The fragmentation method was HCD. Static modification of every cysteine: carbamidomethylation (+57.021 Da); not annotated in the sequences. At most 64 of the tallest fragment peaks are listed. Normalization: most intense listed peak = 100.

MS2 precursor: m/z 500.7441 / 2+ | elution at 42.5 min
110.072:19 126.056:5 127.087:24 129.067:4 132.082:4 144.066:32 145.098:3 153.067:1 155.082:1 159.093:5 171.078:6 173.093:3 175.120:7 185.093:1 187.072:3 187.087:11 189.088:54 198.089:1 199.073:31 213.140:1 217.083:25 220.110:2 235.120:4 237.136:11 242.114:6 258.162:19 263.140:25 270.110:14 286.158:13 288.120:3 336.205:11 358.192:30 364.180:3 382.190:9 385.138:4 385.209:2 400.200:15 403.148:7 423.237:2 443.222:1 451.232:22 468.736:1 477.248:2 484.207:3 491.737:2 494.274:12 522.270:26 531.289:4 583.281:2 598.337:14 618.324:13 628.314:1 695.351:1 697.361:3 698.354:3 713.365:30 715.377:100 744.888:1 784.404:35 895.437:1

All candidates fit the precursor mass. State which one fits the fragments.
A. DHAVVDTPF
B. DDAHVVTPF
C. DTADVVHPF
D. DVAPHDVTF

C, DTADVVHPF. In terms of matched b and y ions, the counts are 4 for A, 3 for B, 8 for C and 1 for D.

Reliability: confident, 99%
Explained peaks: 110.072 (imm(H)), 145.098 (TA-CO internal), 155.082 (TA-H2O internal), 173.093 (TA internal), 187.072 (AD internal), 189.088 (a2), 199.073 (b2-H2O), 217.083 (b2), 235.120 (HP internal), 237.136 (VH internal), 263.140 (y2), 270.110 (b3-H2O), 288.120 (b3), 336.205 (VVH internal), 382.190 (y3-H2O), 385.138 (b4-H2O), 385.209 (ADVV internal), 400.200 (y3), 403.148 (b4), 451.232 (DVVH internal), 484.207 (b5-H2O), 491.737 (precursor-H2O²⁺), 598.337 (y5), 695.351 (y6-H2O), 713.365 (y6), 784.404 (y7)